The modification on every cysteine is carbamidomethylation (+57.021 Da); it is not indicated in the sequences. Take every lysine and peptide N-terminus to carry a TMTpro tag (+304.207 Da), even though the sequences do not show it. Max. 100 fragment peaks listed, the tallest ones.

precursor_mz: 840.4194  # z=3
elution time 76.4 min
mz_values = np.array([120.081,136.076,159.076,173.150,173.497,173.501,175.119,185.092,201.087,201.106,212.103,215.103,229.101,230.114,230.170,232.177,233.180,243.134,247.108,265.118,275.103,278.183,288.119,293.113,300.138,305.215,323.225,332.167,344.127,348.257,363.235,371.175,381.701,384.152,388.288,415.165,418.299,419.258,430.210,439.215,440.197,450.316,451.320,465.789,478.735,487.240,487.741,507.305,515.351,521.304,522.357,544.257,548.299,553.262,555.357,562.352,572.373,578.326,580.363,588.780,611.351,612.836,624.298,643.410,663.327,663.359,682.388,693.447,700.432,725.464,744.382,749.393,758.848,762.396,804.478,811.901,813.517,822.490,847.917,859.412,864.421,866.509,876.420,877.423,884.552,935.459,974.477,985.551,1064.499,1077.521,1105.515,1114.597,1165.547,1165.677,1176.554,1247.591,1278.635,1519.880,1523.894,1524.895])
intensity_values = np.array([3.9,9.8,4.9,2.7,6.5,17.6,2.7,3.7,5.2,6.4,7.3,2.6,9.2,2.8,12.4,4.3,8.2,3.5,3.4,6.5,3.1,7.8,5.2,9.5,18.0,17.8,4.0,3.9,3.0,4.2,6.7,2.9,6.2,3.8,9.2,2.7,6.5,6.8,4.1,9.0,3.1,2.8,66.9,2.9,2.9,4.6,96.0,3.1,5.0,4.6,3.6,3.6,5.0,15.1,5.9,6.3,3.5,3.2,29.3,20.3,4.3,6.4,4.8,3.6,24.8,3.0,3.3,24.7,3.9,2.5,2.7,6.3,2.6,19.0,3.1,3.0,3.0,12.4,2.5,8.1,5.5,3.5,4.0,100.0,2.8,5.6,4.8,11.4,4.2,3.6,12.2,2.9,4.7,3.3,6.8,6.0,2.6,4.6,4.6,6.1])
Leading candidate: NEDVDPMAASAEYELEK
Chance of being right: 0.99
Mods: only the fixed ones | Elemental formula: C96[13C]14H173N21[15N]4O39S | Calculated mass: 2518.2394 Da | Precursor mass error: -1.2 ppm | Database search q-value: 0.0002 | Protein match: Neurabin-2 (Ppp1r9b, O35274) | Neutral mass: 2518.236 Da
Annotated peaks: 451.320 -> y1 +K; 580.363 -> y2 +E; 693.447 -> y3 +L; 822.490 -> y4 +E; 985.551 -> y5 +Y; 1114.597 -> y6 +E; 419.258 -> b1 +N; 548.299 -> b2 +E; 663.327 -> b3 +D; 762.396 -> b4 +V; 877.423 -> b5 +D; 974.477 -> b6 +P; 1105.515 -> b7 +M; 1176.554 -> b8 +A; 1247.591 -> b9 +A; 562.352 -> y2-18; 804.478 -> y4-18; 744.382 -> b4-18; 859.412 -> b5-18; 1077.521 -> a7; 159.076 -> AS internal; 201.087 -> AE internal; 201.106 -> PM-28 internal; 212.103 -> AAS-18 internal; 215.103 -> DV internal; 229.101 -> PM internal; 230.114 -> AAS internal; 243.134 -> EL internal; 265.118 -> EY-28 internal; 275.103 -> EY-18 internal; 288.119 -> SAE internal; 293.113 -> EY internal; 300.138 -> PMA internal; 344.127 -> DPM internal; 371.175 -> PMAA internal; 415.165 -> DPMA internal; 136.076 -> Y immonium; 305.215 -> tag ion

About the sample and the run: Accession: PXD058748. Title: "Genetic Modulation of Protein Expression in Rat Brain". The biological material was derived from Rattus norvegicus. Brain proteomes of two parental rat strains and 29 HXB/BXH recombinant inbred strains were profiled by TMT-based proteomics to map genetic regulation of protein expression. Runs are fractions of pooled TMT-labelled samples, so individual strains are mixed within each run. Recorded for this sample: material: whole brain. Digestion: trypsin. The instrument was Orbitrap Fusion, and the fragmentation method was HCD.